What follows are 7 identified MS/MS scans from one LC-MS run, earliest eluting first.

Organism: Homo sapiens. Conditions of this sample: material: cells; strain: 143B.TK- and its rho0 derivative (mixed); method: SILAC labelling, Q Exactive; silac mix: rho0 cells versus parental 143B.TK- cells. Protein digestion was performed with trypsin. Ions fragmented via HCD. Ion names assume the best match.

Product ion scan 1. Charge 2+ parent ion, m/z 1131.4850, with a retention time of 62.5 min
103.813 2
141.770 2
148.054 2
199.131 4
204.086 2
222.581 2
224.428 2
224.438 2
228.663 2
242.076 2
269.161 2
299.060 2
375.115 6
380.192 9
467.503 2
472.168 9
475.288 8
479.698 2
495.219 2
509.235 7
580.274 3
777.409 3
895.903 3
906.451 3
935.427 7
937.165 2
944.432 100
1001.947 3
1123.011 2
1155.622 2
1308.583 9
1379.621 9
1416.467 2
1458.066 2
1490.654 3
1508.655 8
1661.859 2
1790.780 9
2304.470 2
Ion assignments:
475.288: y5
777.409: y9
906.451: y10
1308.583: y14
1379.621: y15
1508.655: y16
1790.780: y19
895.903: y19 2+
944.432: y20 2+
1001.947: y21 2+
375.115: b3
472.168: b4
1490.654: y16-H2O
935.427: y20-H2O 2+
242.076: b2-H2O
380.192: internal PPGQ
509.235: internal PPGQE
580.274: internal PPGQEA
Peptide call: (carb)-SEDPPGQEAGSEEEGSSASGLAK (confidence 0.90)
Bond coverage: 9 of 22 | Taxon: Homo sapiens | Measured neutral mass: 2260.955 Da | Residues the ladder does not order: S1-E2, P5-Q7, G10-E13, G15-A18, S19-K23

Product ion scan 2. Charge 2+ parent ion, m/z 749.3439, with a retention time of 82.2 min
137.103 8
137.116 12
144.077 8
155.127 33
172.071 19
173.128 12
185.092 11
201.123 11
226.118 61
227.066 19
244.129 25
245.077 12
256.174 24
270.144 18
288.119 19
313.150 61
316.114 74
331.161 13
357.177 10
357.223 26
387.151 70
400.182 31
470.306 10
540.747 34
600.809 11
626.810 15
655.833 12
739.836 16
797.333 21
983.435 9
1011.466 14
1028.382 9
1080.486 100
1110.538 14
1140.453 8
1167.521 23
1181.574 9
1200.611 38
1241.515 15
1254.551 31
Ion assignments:
797.333: y7
983.435: y9
1080.486: y10
540.747: y10 2+
1167.521: y11
1254.551: y12
244.129: b2
331.161: b3
226.118: b2-H2O
313.150: b3-H2O
400.182: b4-H2O
173.128: internal IS-CO
185.092: internal SP
201.123: internal IS
Peptide call: (carb)-SISSPSVSSETMDK (confidence 0.90)
Bond coverage: 5 of 13 | Taxon: Homo sapiens | Measured neutral mass: 1496.673 Da | Residues the ladder does not order: S1-I2, S6-V7, S8-K14

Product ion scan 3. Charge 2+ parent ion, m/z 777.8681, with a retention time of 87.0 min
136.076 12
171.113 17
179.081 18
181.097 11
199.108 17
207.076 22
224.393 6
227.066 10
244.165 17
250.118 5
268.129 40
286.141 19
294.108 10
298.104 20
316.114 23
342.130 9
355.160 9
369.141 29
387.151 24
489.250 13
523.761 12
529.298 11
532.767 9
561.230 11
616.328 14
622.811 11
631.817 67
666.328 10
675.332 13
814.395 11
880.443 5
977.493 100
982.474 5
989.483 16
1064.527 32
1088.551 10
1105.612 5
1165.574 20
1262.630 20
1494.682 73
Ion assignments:
244.165: y2
529.298: y5
616.328: y6
880.443: y8
977.493: y9
489.250: y9 2+
1064.527: y10
532.767: y10 2+
1165.574: y11
1262.630: y12
631.817: y12 2+
675.332: y13 2+
523.761: y10-H2O 2+
622.811: y12-H2O 2+
666.328: y13-H2O 2+
171.113: internal PT-CO
181.097: internal PT-H2O
199.108: internal PT
268.129: internal SPT-H2O
286.141: internal SPT
136.076: imm. Y
Peptide call: (ac)-YSPTSPTYSPTSPK (confidence 0.99)
Bond coverage: 9 of 13 | Taxon: Homo sapiens | Measured neutral mass: 1553.722 Da | Residues the ladder does not order: T7-Y8, P10-S12, P13-K14

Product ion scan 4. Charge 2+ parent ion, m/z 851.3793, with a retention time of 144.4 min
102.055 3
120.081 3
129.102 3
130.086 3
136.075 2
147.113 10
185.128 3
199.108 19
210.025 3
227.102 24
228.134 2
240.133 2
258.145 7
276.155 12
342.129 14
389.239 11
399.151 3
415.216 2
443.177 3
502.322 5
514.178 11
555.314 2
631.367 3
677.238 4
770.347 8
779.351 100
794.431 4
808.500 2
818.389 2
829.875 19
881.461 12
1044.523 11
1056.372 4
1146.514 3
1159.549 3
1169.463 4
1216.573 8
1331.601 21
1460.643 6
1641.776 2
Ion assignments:
147.113: y1
276.155: y2
389.239: y3
502.322: y4
631.367: y5
794.431: y6
881.461: y7
1044.523: y8
1159.549: y9
1216.573: y10
1331.601: y11
1460.643: y12
779.351: y13 2+
129.102: y1-H2O
130.086: y1-NH3
258.145: y2-H2O
770.347: y13-H2O 2+
199.108: internal PE-CO
227.102: internal PE
342.129: internal PED
399.151: internal PEDG
514.178: internal PEDGD
677.238: internal PEDGDY
102.055: imm. E
136.075: imm. Y
Peptide call: (carb)-TPEDGDYSYEIIEK (confidence 0.99)
Bond coverage: 13 of 13 | Taxon: Homo sapiens | Measured neutral mass: 1700.744 Da | Residues the ladder does not order: none

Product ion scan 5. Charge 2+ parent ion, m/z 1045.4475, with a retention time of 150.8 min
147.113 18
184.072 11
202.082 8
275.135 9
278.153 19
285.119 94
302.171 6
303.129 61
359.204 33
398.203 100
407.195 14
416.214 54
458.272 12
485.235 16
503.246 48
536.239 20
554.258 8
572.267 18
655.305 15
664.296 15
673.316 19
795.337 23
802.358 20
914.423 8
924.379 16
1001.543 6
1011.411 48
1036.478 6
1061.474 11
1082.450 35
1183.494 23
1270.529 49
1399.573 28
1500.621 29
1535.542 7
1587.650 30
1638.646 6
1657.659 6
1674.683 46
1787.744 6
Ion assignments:
147.113: y1
278.153: y2
407.195: y3
536.239: y4
664.296: y5
795.337: y6
924.379: y7
1011.411: y8
1082.450: y9
1183.494: y10
1270.529: y11
1399.573: y12
1500.621: y13
1587.650: y14
1674.683: y15
202.082: b2
303.129: b3
416.214: b4
503.246: b5
1657.659: y15-NH3
184.072: b2-H2O
285.119: b3-H2O
398.203: b4-H2O
485.235: b5-H2O
572.267: b6-H2O
673.316: b7-H2O
802.358: b8-H2O
1061.474: b11-H2O
275.135: a3
302.171: internal TLS
Peptide call: (carb)-SATLSSTESTASEMQEEMK (confidence 0.99)
Bond coverage: 17 of 18 | Taxon: Homo sapiens | Measured neutral mass: 2088.880 Da | Residues the ladder does not order: S1-A2

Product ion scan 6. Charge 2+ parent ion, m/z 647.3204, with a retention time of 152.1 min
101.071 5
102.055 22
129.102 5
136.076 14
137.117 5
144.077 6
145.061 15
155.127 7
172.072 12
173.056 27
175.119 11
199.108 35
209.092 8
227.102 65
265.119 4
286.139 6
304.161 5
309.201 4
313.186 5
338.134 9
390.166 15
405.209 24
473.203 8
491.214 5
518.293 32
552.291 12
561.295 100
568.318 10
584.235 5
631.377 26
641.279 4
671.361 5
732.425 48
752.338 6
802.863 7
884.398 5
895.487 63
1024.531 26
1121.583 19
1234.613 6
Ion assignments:
175.119: y1
304.161: y2
405.209: y3
518.293: y4
631.377: y5
732.425: y6
895.487: y7
1024.531: y8
1121.583: y9
561.295: y9 2+
173.056: b1
552.291: y9-H2O 2+
145.061: a1
199.108: internal PE-CO
209.092: internal PE-H2O
227.102: internal PE
265.119: internal YT
390.166: internal PEY
491.214: internal PEYT
102.055: imm. E
136.076: imm. Y
Peptide call: (carb)-EPEYTLLTER (confidence 0.99)
Bond coverage: 9 of 9 | Taxon: Homo sapiens | Measured neutral mass: 1292.626 Da | Residues the ladder does not order: none

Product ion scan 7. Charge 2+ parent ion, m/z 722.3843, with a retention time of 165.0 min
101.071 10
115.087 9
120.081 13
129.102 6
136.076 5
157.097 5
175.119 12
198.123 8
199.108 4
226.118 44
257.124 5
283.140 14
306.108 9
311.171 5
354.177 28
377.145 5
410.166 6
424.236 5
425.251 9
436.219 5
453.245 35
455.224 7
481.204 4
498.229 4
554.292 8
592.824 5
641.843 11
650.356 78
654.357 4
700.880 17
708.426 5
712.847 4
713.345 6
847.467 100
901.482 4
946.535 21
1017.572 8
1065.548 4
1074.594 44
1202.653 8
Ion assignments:
175.119: y1
847.467: y7
424.236: y7 2+
946.535: y8
1017.572: y9
1074.594: y10
1202.653: y11
650.356: y12 2+
498.229: b5
592.824: y11-H2O 2+
641.843: y12-NH3 2+
410.166: b4-NH3
481.204: b5-NH3
198.123: internal PQ-CO
226.118: internal PQ
257.124: internal QGA
283.140: internal PQG
354.177: internal PQGA
453.245: internal PQGAV
101.071: imm. Q
136.076: imm. Y
Peptide call: (carb)-TPQGAVPAYLLDR (confidence 0.99)
Bond coverage: 7 of 12 | Taxon: Homo sapiens | Measured neutral mass: 1442.754 Da | Residues the ladder does not order: P7-D12